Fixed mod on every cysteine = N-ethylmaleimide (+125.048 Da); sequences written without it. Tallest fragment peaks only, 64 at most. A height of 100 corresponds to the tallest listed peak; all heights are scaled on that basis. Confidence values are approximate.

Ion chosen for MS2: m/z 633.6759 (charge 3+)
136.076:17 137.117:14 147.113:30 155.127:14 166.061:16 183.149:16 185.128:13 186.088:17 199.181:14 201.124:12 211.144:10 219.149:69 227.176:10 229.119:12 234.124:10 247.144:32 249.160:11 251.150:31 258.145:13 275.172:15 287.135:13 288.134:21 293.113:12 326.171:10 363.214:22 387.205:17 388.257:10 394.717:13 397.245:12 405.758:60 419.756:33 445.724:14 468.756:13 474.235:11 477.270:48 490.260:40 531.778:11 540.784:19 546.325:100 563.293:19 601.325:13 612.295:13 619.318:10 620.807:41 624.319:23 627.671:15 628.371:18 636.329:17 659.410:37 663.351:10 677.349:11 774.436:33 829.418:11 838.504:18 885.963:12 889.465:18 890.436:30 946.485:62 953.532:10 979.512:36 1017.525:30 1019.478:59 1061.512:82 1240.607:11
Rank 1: KIKEEPLDGDDIGTLQK 99%
Modifications: none
Calculated mass: 1897.9997 Da
Precursor error: +3.3 ppm
Share of listed intensity explained: 52%
Bond coverage: 13 of 16
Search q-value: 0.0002
Observed mass: 1898.006 Da
Residues whose order the peaks leave open: K3-E5, G13-T14
Ions assigned:
136.076 17 none
137.117 14 none
147.113 30 y1
155.127 14 none
166.061 16 none
183.149 16 internal PL-CO
185.128 13 none
186.088 17 none
199.181 14 none
201.124 12 internal LD-CO
211.144 10 internal PL
219.149 69 none
227.176 10 none
229.119 12 internal LD
234.124 10 none
247.144 32 none
249.160 11 none
251.150 31 none
258.145 13 y2-NH3
275.172 15 y2
287.135 13 none
288.134 21 none
293.113 12 none
326.171 10 internal PLD
363.214 22 b6^2
387.205 17 none
388.257 10 y3
394.717 13 none
397.245 12 none
405.758 60 none
419.756 33 b7^2
445.724 14 none
468.756 13 b8-NH3^2
474.235 11 none
477.270 48 b8^2
490.260 40 none
531.778 11 none
540.784 19 none
546.325 100 y5
563.293 19 b10^2
601.325 13 none
612.295 13 b11-NH3^2
619.318 10 none
620.807 41 b11^2
624.319 23 none
627.671 15 parent-H2O^3
628.371 18 b5
636.329 17 y12^2
659.410 37 y6
663.351 10 none
677.349 11 b12^2
774.436 33 y7
829.418 11 y15^2
838.504 18 b7
885.963 12 y16^2
889.465 18 y8
890.436 30 none
946.485 62 y9
953.532 10 b8
979.512 36 none
1017.525 30 none
1019.478 59 none
1061.512 82 y10
1240.607 11 b11

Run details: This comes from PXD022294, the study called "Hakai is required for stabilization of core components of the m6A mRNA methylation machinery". The sample was prepared from Drosophila melanogaster. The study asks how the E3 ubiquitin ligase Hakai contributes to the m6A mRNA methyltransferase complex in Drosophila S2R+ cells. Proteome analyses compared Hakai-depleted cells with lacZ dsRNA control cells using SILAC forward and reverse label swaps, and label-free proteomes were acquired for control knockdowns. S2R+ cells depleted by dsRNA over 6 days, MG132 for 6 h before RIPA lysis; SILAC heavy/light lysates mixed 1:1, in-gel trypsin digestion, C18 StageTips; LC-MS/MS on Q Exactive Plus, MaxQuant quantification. Conditions of this sample: strain: S2R+; material: cells; silac mix: Hakai knockdown (heavy) vs lacZ control knockdown (light), forward. Enzyme: trypsin. The peptide ions were fragmented by HCD; the mass spectrometer was Q Exactive Plus.